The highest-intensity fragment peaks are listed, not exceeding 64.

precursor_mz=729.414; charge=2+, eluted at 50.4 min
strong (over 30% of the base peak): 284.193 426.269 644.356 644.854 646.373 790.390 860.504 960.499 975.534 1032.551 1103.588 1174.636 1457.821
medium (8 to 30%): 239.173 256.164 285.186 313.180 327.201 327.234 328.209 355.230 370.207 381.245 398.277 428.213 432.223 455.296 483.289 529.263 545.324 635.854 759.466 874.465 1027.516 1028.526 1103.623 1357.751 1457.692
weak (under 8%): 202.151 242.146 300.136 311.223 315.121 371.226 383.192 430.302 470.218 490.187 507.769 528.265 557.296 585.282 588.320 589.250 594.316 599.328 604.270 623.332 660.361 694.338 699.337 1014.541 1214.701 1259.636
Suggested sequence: VALAAGDTITDLLGK (confidence 0.99)
Backbone bonds with an ion: 10 of 14; Observed mass: 1456.813 Da; Peptide ends: one end was not made by the enzyme; Order taken from the database: V1-A2, L12-K15
Assigned peaks:
* 256.164 = int ALA
* 284.193 = b3
* 327.201 = int ALAA
* 355.230 = b4
* 371.226 = y7-H2O 2+
* 398.277 = a5
* 426.269 = b5
* 430.302 = y4
* 455.296 = a6
* 483.289 = b6
* 507.769 = y10-H2O 2+
* 545.324 = y5
* 635.854 = y13-NH3 2+
* 644.356 = y13 2+
* 644.854 = y13 2+ isotope
* 646.373 = y6
* 759.466 = y7
* 860.504 = y8
* 975.534 = y9
* 1014.541 = y10-H2O
* 1028.526 = b11
* 1032.551 = y10
* 1103.588 = y11
* 1174.636 = y12
* 1457.821 = p

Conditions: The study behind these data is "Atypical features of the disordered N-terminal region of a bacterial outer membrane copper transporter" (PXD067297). Biological source: Caulobacter vibrioides NA1000. Sample details: strain: NA1000; medium: PYE. Digestion was done with trypsin. MS/MS acquired on timsTOF Pro.